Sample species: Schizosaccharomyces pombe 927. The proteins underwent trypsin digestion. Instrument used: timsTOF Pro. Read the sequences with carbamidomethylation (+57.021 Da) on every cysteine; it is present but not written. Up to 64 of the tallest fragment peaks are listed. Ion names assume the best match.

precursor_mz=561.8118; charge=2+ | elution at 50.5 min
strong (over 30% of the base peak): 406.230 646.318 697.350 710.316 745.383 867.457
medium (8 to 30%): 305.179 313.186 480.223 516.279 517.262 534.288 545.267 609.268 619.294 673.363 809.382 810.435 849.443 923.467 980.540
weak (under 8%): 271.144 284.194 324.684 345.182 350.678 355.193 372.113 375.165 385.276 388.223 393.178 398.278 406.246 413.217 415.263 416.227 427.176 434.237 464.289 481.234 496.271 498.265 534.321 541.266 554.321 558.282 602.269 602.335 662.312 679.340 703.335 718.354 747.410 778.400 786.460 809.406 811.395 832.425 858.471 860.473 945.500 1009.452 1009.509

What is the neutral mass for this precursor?
Mass (neutral) 1121.609 Da, computed as (m/z − 1.00728) × 2.

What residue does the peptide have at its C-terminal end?
It is lysine (K).

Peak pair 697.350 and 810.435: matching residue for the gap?
Observed 113.085, residue mass 113.084, matched to leucine or isoleucine (L/I).

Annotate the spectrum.
  284.194 LGL internal
  305.179 y3
  313.186 b4
  375.165 YQT-H2O internal
  388.223 y4-H2O
  393.178 YQT internal
  406.230 y4
  516.279 y5-H2O
  517.262 y5-NH3
  534.288 y5
  679.340 y6-H2O
  697.350 y6
  810.435 y7
  849.443 y8-H2O
  867.457 y8
  980.540 y9

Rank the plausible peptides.
AALGLYQTTGK [99%]
Probably mixed in: LSIVTEASM(ox)R (2+, m/z 561.79): y4 480.223, y5 609.268, y6 710.316, y7 809.382